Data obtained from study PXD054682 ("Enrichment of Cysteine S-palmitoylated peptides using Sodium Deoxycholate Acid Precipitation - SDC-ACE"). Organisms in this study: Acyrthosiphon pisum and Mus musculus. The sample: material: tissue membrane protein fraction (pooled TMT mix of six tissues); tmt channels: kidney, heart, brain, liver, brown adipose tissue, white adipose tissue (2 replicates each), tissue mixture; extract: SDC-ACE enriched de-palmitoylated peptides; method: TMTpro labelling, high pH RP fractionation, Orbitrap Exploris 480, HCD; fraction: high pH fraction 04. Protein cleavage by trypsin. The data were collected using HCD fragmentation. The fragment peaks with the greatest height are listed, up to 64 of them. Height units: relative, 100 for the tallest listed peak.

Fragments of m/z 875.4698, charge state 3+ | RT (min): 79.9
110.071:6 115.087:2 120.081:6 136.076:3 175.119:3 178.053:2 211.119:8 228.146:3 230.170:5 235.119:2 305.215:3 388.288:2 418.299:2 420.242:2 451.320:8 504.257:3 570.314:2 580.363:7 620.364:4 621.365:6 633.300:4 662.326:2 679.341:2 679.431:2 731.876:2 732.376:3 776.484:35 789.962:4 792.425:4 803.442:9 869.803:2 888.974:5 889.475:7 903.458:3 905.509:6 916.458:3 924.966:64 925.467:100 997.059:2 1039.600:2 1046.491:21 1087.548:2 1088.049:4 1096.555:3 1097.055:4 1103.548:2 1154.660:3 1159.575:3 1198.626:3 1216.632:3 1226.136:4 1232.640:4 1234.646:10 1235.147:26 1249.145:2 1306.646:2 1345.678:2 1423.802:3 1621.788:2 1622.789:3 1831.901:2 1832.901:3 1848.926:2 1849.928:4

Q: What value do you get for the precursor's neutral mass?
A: Take the m/z, subtract 1.00728, multiply what remains by 3, and you get 2623.388 Da.

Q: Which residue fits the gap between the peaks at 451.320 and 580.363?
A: For a gap of 129.043, the match is glutamate (E), with residue mass 129.043.

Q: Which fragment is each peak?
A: 120.081 (imm. F), 211.119 (b2-NH3), 228.146 (b2), 305.215 (tag ion), 451.320 (y1), 504.257 (b4), 580.363 (y2), 633.300 (b5), 679.431 (y3), 731.876 (b12^2), 732.376 (b12^2+i), 776.484 (y4), 789.962 (y11^2), 869.803 (precursor-NH3^3), 916.458 (b16-NH3^2), 924.966 (b16^2), 925.467 (b16^2+i), 1046.491 (b9), 1087.548 (b19^2), 1088.049 (b19^2+i), 1159.575 (b10), 1306.646 (b11), 1831.901 (b16-NH3), 1832.901 (b16-NH3+i), 1848.926 (b16), 1849.928 (b16+i)

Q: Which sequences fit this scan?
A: ARFEELNADLFRGTLDPVEK(tmtpro) (confidence 0.99)

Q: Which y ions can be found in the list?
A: y1, y2, y3, y4 and y11.